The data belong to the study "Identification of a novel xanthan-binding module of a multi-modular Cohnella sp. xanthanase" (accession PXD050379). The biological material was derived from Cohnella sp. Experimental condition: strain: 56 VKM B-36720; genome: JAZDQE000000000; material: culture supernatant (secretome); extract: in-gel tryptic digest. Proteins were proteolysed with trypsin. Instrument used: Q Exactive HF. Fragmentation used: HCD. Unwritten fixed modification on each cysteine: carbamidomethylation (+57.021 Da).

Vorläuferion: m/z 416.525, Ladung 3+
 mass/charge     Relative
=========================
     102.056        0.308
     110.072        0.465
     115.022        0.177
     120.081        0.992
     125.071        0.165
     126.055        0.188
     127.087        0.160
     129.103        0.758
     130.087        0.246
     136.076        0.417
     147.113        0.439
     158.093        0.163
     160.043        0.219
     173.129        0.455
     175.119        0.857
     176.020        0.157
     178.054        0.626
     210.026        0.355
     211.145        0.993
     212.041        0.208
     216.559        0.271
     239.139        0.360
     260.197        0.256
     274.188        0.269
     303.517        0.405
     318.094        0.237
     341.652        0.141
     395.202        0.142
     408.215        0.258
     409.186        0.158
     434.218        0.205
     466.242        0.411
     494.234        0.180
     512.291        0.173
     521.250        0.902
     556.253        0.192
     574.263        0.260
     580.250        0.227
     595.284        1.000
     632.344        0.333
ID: HAQAN(deam)GFSCVR [65%]; or HAQ(deam)ANGFSCVR [30%]
Same sequence; the site is what is uncertain.
Protein match: Methionine aminopeptidase (map, A0ABT6TCK9)
Residues: 153-163
Ion assignments for the leading candidate: 110.072 = H immonium | 120.081 = F immonium | 158.093 = y1-NH3 | 175.119 = y1 | 274.188 = y2 | 434.218 = y3 | 521.250 = y4 | 580.250 = b6